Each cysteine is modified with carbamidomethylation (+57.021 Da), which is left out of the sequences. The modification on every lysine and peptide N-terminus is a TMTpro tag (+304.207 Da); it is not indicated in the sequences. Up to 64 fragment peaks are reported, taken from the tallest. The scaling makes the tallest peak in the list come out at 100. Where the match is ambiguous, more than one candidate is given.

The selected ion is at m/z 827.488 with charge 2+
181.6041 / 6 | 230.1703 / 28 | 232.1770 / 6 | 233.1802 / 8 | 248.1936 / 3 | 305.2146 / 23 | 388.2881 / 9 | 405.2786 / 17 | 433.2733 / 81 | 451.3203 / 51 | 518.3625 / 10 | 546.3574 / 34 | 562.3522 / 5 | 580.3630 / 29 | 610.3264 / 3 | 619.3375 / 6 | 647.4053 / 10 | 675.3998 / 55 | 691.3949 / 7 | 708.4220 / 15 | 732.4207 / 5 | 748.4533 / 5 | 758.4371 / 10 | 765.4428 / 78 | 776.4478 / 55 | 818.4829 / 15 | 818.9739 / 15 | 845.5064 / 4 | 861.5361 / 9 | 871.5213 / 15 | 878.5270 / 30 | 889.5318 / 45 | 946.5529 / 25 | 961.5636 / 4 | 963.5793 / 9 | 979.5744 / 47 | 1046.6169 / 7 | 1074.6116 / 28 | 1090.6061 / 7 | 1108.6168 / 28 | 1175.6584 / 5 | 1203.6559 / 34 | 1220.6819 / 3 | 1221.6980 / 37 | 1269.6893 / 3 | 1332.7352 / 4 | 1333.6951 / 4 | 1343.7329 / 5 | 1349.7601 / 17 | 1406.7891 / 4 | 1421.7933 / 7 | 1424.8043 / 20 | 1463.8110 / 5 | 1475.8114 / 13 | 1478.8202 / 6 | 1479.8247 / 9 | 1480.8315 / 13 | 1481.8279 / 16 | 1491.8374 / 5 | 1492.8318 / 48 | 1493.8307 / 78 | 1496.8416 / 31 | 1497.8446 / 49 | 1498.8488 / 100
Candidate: QLETLGQEK
Certainty: 99%
Other contenders: none in contention
Mods: only the fixed ones
Matched intensity: 61%
Backbone bonds with an ion: 8 of 8
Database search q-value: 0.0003
Order not shown by the fragments: none
Interpreted peaks:
181.6041 / 6 <?> | 230.1703 / 28 <?> | 232.1770 / 6 <?> | 233.1802 / 8 <?> | 248.1936 / 3 <?> | 305.2146 / 23 <whole tag> | 388.2881 / 9 <?> | 405.2786 / 17 <a(1)> | 433.2733 / 81 <b(1)> | 451.3203 / 51 <y(1)> | 518.3625 / 10 <a(2)> | 546.3574 / 34 <b(2)> | 562.3522 / 5 <y(2)-H2O> | 580.3630 / 29 <y(2)> | 610.3264 / 3 <?> | 619.3375 / 6 <?> | 647.4053 / 10 <a(3)> | 675.3998 / 55 <b(3)> | 691.3949 / 7 <y(3)-NH3> | 708.4220 / 15 <y(3)> | 732.4207 / 5 <?> | 748.4533 / 5 <a(4)> | 758.4371 / 10 <b(4)-H2O> | 765.4428 / 78 <y(4)> | 776.4478 / 55 <b(4)> | 818.4829 / 15 <p-H2O^2> | 818.9739 / 15 <p-NH3^2> | 845.5064 / 4 <?> | 861.5361 / 9 <a(5)> | 871.5213 / 15 <b(5)-H2O> | 878.5270 / 30 <y(5)> | 889.5318 / 45 <b(5)> | 946.5529 / 25 <b(6)> | 961.5636 / 4 <y(6)-H2O> | 963.5793 / 9 <?> | 979.5744 / 47 <y(6)> | 1046.6169 / 7 <a(7)> | 1074.6116 / 28 <b(7)> | 1090.6061 / 7 <y(7)-H2O> | 1108.6168 / 28 <y(7)> | 1175.6584 / 5 <a(8)> | 1203.6559 / 34 <b(8)> | 1220.6819 / 3 <?> | 1221.6980 / 37 <y(8)> | 1269.6893 / 3 <?> | 1332.7352 / 4 <?> | 1333.6951 / 4 <?> | 1343.7329 / 5 <?> | 1349.7601 / 17 <?> | 1406.7891 / 4 <?> | 1421.7933 / 7 <?> | 1424.8043 / 20 <?> | 1463.8110 / 5 <?> | 1475.8114 / 13 <?> | 1478.8202 / 6 <?> | 1479.8247 / 9 <?> | 1480.8315 / 13 <?> | 1481.8279 / 16 <?> | 1491.8374 / 5 <?> | 1492.8318 / 48 <?> | 1493.8307 / 78 <?> | 1496.8416 / 31 <?> | 1497.8446 / 49 <?> | 1498.8488 / 100 <?>

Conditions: Organism(s): Mus musculus. Experimental condition: multiplex: pooled TMTpro-16plex channels of mixed experimental conditions. For digestion, trypsin was used. These are HCD spectra acquired on Orbitrap Eclipse.